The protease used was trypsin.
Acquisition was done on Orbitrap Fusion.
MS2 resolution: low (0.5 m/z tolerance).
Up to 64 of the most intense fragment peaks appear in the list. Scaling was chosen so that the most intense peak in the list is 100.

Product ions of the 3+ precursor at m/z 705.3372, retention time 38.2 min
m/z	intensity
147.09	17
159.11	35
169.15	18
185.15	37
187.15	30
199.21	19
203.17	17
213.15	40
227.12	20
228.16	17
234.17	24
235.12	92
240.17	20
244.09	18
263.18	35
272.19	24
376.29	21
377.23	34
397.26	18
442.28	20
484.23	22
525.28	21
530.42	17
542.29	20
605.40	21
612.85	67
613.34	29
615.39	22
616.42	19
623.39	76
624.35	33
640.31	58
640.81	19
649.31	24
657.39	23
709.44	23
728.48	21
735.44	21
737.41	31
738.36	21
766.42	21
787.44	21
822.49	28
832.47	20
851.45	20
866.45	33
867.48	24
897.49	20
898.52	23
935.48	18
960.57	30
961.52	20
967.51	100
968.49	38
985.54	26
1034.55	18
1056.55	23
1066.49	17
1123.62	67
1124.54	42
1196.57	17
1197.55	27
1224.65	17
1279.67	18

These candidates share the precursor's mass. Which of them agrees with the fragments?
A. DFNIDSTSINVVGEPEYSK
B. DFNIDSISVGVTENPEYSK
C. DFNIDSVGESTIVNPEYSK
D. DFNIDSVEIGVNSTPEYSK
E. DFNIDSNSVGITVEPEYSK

Best fit: B
Match counts for b and y ions: 9 for A, 14 for B, 9 for C, 8 for D and 10 for E.

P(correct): 99%
Interpreted peaks:
y1	147.09
y2	234.17
y3	397.26
y3^2	199.21
y5	623.39
y6	737.41
y7	866.45
y8	967.51
y9	1066.49
y10	1123.62
b2	263.18
b3	377.23
b7-H2O	787.44
a2	235.12
b5 or y5-H2O	605.40
y5 13C	624.35
y8 13C	968.49
y10 13C	1124.54